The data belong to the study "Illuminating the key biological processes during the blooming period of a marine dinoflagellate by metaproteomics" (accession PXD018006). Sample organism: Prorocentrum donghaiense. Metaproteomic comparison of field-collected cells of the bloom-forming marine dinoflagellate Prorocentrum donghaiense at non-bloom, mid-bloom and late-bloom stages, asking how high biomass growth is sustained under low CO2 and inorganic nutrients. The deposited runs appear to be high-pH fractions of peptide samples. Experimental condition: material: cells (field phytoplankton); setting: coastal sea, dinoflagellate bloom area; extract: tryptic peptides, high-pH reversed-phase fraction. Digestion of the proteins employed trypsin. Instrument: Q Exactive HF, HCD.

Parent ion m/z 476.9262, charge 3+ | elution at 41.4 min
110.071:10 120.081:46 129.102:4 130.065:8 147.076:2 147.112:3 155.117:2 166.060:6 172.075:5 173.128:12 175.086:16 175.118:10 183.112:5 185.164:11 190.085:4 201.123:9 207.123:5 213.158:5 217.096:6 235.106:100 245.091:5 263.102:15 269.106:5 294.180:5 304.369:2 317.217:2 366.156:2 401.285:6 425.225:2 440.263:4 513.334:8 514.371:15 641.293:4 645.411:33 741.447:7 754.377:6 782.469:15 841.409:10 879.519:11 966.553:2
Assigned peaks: 175.118 is y1, 401.285 is y3, 514.371 is y4, 645.411 is y5, 782.469 is y6, 879.519 is y7, 440.263 is y7++, 966.553 is y8, 263.102 is b2, 245.091 is b2-H2O, 235.106 is a2, 173.128 is int LS-CO, 183.112 is int LS-H2O, 201.123 is int LS, 269.106 is int HM, 366.156 is int PHM, 110.071 is immonium H, 120.081 is immonium F
Proposed peptide: DFLSSPHMIIIR - 0.99
Elemental formula: C65H105N17O17S; Mass error: -1.9 ppm; Bond coverage: 8 of 11; Source protein: protein-synthesizing GTPase (PCOR1329_LOCUS14272, A0ABN9QS96); Precursor neutral mass: 1427.757 Da